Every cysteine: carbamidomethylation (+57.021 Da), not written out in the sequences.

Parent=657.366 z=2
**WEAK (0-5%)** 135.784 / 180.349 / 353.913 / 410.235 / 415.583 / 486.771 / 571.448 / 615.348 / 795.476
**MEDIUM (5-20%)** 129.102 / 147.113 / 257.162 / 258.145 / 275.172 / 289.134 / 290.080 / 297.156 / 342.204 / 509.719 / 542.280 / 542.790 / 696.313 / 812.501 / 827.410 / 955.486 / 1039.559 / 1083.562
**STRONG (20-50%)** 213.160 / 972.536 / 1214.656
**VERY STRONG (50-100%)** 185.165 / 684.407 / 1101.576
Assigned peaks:
y1-H2O+	129.10
y1+	147.11
a2+	185.17
b2+	213.16
y2-H2O+	257.16
y2-NH3+	258.15
y2+	275.17
internal CK	289.13
internal EC	290.08
internal PQA	297.16
b3+	342.20
y8++	486.77
y6+	684.41
y7-NH3+	795.48
y7+	812.50
y8+	972.54
b9+	1039.56
y9-H2O+	1083.56
y9+	1101.58
y10+	1214.66
First choice: VIECKPQALQK (high)
Theoretical neutral mass: 1312.7173 Da; Explained intensity: 86%; Backbone bonds with an ion: 7 of 10; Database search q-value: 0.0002; Neutral mass: 1312.717 Da; Order not shown by the fragments: P6-L9

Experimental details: Species in the dataset: Spodoptera frugiperda and Trichoplusia ni. Conditions of this sample: strain: High Five; material: cells; extract: tryptic peptides, high pH reversed-phase prefractionated; method: MaxQuant Andromeda peak list, HCD FTMS. The protease used was trypsin. These are deconvoluted peaks, so an ion of higher charge, the precursor included, can appear at its 1+ m/z.